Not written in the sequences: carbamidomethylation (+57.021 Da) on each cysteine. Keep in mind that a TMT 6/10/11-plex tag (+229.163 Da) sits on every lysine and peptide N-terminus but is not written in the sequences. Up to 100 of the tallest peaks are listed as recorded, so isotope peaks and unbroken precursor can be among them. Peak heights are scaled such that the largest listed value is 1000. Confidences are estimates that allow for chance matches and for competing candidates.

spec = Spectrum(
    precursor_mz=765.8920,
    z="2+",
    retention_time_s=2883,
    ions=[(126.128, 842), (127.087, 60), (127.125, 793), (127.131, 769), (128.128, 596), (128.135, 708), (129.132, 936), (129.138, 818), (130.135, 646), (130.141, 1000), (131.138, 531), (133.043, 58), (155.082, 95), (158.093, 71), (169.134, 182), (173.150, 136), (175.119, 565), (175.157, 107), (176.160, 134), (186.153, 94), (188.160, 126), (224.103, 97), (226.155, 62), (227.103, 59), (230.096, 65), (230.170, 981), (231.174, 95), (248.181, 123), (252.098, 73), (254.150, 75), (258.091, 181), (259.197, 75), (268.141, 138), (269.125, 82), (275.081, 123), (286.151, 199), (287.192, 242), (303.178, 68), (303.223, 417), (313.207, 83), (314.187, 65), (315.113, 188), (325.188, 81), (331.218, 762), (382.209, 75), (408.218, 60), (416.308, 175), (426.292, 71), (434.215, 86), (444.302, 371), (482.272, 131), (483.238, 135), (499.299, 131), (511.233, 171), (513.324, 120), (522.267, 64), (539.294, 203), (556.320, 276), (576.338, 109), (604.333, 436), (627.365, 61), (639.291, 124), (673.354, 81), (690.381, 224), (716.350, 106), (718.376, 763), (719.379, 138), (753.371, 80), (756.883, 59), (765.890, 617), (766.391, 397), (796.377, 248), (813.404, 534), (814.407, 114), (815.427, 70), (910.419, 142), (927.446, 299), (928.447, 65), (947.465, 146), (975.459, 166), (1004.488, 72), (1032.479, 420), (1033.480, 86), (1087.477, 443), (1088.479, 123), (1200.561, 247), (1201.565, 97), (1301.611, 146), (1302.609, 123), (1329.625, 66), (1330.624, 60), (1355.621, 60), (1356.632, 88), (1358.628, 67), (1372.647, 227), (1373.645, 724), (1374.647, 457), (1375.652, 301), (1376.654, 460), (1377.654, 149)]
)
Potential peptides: {"TICNPCGPVQR": "99%"}
PTMs: only the fixed ones
Elemental formula: C60[13C]4H108N19[15N]O19S2
Intensity explained: 78%
Protein: Heterogeneous nuclear ribonucleoprotein L (Hnrnpl, Q8R081)
Residues: 210-220
Measured neutral mass: 1529.769 Da
Peptide ends: one end was not made by the enzyme
Interpreted peaks: 126.128 is reporter, 127.087 is int(GP-CO), 127.125 is reporter, 127.131 is reporter, 128.128 is reporter, 128.135 is reporter, 129.132 is reporter, 129.138 is reporter, 130.135 is reporter, 130.141 is reporter, 131.138 is reporter, 133.043 is immonium C(cam), 155.082 is int(GP), 158.093 is y1-NH3, 175.119 is y1, 230.096 is int(PC-CO), 230.170 is intact tag, 231.174 is intact tag+i, 254.150 is int(GPV), 258.091 is int(PC), 275.081 is int(CN), 286.151 is y2-NH3, 303.178 is y2, 303.223 is a1, 315.113 is int(PCG), 325.188 is int(PVQ), 331.218 is b1, 382.209 is int(GPVQ), 416.308 is a2, 426.292 is b2-H2O, 444.302 is b2, 482.272 is y4-NH3, 499.299 is y4, 511.233 is int(PCGPV), 539.294 is y5-NH3, 556.320 is y5, 576.338 is a3, 604.333 is b3, 639.291 is int(PCGPVQ), 690.381 is a4, 716.350 is y6, 718.376 is b4, 719.379 is b4+i, 756.883 is p-H2O²⁺, 765.890 is p²⁺, 766.391 is p²⁺+i, 796.377 is y7-NH3, 813.404 is y7, 814.407 is y7+i, 815.427 is b5, 910.419 is y8-NH3, 927.446 is y8, 928.447 is y8+i, 947.465 is a6, 975.459 is b6, 1004.488 is a7, 1032.479 is b7, 1033.480 is b7+i, 1087.477 is y9, 1088.479 is y9+i, 1200.561 is y10, 1201.565 is y10+i

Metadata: The sample was sourced from Mus musculus. The sample: material: spinal cord, Triton X-100 insoluble fraction; extract: 0.5% Triton X-100 insoluble fraction. Protein digestion was performed with trypsin. Analysis was carried out on Orbitrap Fusion Lumos.